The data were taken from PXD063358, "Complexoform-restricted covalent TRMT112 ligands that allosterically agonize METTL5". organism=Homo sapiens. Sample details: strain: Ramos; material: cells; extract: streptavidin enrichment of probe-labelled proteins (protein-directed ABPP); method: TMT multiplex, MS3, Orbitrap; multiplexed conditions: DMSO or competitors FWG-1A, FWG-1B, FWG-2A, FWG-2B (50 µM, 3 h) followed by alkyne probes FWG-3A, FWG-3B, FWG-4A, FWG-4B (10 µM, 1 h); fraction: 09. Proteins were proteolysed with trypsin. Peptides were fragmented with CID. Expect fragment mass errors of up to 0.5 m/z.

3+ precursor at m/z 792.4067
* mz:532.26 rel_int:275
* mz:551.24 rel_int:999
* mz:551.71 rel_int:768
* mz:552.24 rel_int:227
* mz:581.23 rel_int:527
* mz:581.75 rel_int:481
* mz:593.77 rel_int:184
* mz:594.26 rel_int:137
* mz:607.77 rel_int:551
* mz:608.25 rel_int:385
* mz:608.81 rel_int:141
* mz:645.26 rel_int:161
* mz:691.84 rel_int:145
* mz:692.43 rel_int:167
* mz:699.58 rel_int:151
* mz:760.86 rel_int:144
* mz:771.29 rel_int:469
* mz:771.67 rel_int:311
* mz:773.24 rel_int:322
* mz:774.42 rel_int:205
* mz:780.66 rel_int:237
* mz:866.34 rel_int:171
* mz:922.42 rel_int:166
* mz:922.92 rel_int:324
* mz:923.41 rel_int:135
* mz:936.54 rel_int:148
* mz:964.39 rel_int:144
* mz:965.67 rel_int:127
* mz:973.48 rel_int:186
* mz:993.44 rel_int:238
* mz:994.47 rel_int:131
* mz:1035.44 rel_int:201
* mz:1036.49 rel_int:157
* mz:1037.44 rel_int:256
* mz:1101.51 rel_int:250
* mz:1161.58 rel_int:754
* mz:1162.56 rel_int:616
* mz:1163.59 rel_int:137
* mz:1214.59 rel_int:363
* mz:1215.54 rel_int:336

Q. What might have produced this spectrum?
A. [TMTpro]-HYFYADLPAGYQITQQR
Certainty: very strong
Next best: -

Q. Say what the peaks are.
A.
532.26 y4
645.26 y5
773.24 y6
936.54 y7
993.44 y8
1161.58 y10
581.23 y10 2+
1101.51 b6
551.24 b6 2+
1214.59 b7
607.77 b7 2+
691.84 b9 2+
866.34 b12 2+
922.92 b13 2+
973.48 b14 2+
1037.44 b15 2+
774.42 y6 M+1
994.47 y8 M+1
1162.56 y10 M+1
1215.54 b7 M+1

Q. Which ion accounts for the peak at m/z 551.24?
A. m/z 551.24 is due to b6 2+, that is, the first 6 residues (HYFYAD), charge 2+.